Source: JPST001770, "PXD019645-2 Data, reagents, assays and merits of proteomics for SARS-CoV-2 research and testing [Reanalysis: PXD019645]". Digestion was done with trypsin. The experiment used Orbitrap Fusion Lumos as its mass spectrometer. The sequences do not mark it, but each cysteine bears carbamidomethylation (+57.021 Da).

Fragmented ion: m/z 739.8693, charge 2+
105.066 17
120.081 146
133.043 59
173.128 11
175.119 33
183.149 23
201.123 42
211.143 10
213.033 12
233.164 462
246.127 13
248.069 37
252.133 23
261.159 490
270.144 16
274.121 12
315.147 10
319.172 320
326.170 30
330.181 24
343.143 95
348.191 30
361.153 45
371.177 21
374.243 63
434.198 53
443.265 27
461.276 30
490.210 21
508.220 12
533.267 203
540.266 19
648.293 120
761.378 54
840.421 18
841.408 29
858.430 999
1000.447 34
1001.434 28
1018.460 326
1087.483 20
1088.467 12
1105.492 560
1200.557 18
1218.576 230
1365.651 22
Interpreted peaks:
y1+	175.119
y3+	319.172
y4+	434.198
y5+	533.267
y6+	648.293
y7+	761.378
y8+	858.430
y9+	1018.460
y10+	1105.492
y11+	1218.576
y12+	1365.651
b2+	261.159
b3+	374.243
b4+	461.276
y8-H2O+	840.421
y8-NH3+	841.408
y9-H2O+	1000.447
y9-NH3+	1001.434
y10-H2O+	1087.483
y10-NH3+	1088.467
y11-H2O+	1200.557
b4-H2O+	443.265
a2+	233.164
internal LS-CO	173.128
internal PI-CO	183.149
internal LS	201.123
internal PI	211.143
internal SC	248.069
internal PID	326.170
internal FLS-H2O	330.181
internal LSC-H2O	343.143
internal FLS	348.191
internal LSC	361.153
internal CPI	371.177
internal FLSC	508.220
internal PIDVD	540.266
F immonium	120.081
C(cam) immonium	133.043
Peptide candidates: {"LFLSCPIDVDGSR": 0.99}
Modified residues: only the fixed ones; Molecular formula: C64H103N17O21S; Calculated monoisotopic mass: 1477.7235 Da; Error: +0.4 ppm; Intensity explained: 97%; Bond coverage: 11 of 12; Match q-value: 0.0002; Measured neutral mass: 1477.724 Da